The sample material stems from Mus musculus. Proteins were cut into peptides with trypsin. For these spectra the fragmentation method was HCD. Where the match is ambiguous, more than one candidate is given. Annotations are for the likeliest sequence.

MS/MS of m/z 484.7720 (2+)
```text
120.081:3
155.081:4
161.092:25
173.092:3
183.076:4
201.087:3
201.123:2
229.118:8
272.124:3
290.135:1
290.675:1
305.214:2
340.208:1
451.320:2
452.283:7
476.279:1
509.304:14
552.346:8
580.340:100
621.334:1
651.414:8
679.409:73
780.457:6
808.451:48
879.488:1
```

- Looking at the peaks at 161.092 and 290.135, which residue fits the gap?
  Peak-to-peak difference 129.043; matches glutamate (E), residue mass 129.043.

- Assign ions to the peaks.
  161.092: y2; 290.135: y3; 452.283: b1; 509.304: b2; 580.340: b3; 679.409: b4; 808.451: b5; 879.488: b6; 272.124: y3-H2O; 552.346: a3; 651.414: a4; 780.457: a5; 173.092: internal EA-CO; 183.076: internal EA-H2O; 201.087: internal EA; 201.123: internal VE-CO; 229.118: internal VE; 120.081: imm. F; 305.214: intact tag

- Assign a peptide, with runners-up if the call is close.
  [+304.2071]-FGAVEAA
Est. probability: 99%

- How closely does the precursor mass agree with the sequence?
  Theory gives m/z 484.7722; the error is then -0.5 ppm.

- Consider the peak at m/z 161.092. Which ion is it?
  m/z 161.092, ion y2, the last 2 residues (AA), charge 1+.